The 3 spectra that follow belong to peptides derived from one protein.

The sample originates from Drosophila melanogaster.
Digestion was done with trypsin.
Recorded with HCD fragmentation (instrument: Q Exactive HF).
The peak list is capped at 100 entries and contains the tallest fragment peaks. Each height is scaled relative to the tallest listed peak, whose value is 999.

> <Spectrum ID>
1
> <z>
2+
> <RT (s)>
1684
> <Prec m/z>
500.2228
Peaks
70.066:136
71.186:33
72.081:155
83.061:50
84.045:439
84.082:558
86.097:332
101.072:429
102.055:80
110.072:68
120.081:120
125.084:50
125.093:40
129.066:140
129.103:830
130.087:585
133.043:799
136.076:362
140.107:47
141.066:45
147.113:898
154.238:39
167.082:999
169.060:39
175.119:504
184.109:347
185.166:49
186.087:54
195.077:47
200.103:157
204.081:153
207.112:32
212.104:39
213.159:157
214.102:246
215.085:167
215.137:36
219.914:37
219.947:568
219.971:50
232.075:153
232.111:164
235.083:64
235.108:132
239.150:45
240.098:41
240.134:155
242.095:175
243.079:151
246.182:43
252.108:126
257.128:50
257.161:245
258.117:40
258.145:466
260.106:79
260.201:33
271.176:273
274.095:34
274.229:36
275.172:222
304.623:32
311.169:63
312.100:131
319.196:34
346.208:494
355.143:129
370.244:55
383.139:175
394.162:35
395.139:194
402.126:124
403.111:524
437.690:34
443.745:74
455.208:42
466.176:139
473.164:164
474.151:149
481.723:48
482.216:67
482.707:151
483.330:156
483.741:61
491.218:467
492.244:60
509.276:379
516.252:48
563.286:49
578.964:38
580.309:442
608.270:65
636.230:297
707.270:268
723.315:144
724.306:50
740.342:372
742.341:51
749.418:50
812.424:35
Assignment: QMC[+57.0215]AYAQK
P(correct): 99%
Peak identities:
ion	m/z
Imm-Q-NH3	84.045
Imm-K-NH3	84.082
a1	101.072
y1-H2O	129.103
y1-NH3	130.087
Imm-C(cam)	133.043
Imm-Y	136.076
y1	147.113
int AQ	200.103
int C[+57.0215]A-CO	204.081
int AY-CO	207.112
int C[+57.0215]A	232.075
a2	232.111
int AY	235.108
b2-H2O	242.095
b2-NH3	243.079
y2-H2O	257.161
y2-NH3	258.145
b2	260.106
y2	275.172
y3	346.208
int C[+57.0215]AY	395.139
b3-H2O	402.126
b3-NH3	403.111
int C[+57.0215]AYA	466.176
b4-H2O	473.164
b4-NH3	474.151
precursor-H2O(2+)	491.218
y4-NH3	492.244
y4	509.276
y5-NH3	563.286
y5	580.309
b5-H2O	636.230
b6-H2O	707.270
y6-NH3	723.315
y6	740.342

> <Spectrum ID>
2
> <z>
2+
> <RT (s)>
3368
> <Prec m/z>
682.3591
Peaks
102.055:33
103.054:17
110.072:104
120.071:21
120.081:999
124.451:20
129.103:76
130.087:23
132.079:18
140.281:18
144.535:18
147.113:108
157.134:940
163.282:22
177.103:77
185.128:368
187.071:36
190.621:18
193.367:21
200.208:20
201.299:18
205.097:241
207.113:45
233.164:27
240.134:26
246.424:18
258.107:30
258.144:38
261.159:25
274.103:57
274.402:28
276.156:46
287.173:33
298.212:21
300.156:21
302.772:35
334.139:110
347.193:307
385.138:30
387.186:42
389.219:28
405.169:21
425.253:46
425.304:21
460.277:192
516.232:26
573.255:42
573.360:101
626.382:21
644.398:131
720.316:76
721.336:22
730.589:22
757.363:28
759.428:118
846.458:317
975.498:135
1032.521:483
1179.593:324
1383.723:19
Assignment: AIFGESDALIAEK
P(correct): 99%
Peak identities:
ion	m/z
Imm-E	102.055
Imm-F	120.081
y1-H2O	129.103
y1-NH3	130.087
y1	147.113
a2	157.134
int FG-CO	177.103
b2	185.128
int GE	187.071
int FG	205.097
int IF-CO	233.164
y2-H2O	258.144
int IF	261.159
int GES	274.103
y2	276.156
int ALI	298.212
int DAL	300.156
int FGE	334.139
y3	347.193
int SDAL	387.186
b4	389.219
y4	460.277
y5	573.360
y6-H2O	626.382
y6	644.398
b7	720.316
y7	759.428
y8	846.458
y9	975.498
y10	1032.521
y11	1179.593

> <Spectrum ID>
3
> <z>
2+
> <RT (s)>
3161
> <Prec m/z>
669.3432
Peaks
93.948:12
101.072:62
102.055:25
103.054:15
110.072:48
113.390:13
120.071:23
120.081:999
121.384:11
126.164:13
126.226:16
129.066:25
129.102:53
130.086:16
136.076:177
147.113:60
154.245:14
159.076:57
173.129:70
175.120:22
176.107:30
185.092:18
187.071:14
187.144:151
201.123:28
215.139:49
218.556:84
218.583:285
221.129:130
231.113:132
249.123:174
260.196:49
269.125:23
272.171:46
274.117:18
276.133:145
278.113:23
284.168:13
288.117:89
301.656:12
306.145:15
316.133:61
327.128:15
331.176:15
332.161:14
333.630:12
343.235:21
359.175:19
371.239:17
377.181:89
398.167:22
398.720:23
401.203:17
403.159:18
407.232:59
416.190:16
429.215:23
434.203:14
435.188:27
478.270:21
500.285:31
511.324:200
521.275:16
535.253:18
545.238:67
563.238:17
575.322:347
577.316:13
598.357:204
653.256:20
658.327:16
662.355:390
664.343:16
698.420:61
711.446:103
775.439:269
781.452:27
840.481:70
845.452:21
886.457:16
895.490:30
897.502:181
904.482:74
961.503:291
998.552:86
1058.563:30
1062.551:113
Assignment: GAFTGEISPAM[+15.9949]LK
P(correct): 99%
Peak identities:
ion	m/z
a2	101.072
Imm-E	102.055
Imm-F	120.081
b2	129.066
y1-H2O	129.102
y1-NH3	130.086
y1	147.113
int TG	159.076
int IS-CO	173.129
int SP	185.092
int GE	187.071
int IS	201.123
int FT-CO	221.129
int FT-H2O	231.113
int FT	249.123
y2	260.196
b3	276.133
int TGE	288.117
int FTG	306.145
int PAM[+15.9949]	316.133
y3-CH4SO	343.235
b4-H2O	359.175
b4	377.181
int TGEI	401.203
y3	407.232
b5-H2O	416.190
int PAM[+15.9949]L	429.215
b5	434.203
int FTGE	435.188
y4	478.270
y5-CH4SO	511.324
b6-H2O	545.238
y5	575.322
y6-CH4SO	598.357
y6	662.355
y7	775.439
y8-CH4SO	840.481
y9-CH4SO	897.502
y8	904.482
y9	961.503
y10-CH4SO	998.552
y10	1062.551

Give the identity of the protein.
Triosephosphate isomerase (Tpi, P29613).

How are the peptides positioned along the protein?
GAFTGEISPAMLK (71-83), AIFGESDALIAEK (99-111), QMCAYAQK (145-152).

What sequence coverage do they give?
Of 247 residues, they cover 34 (14%).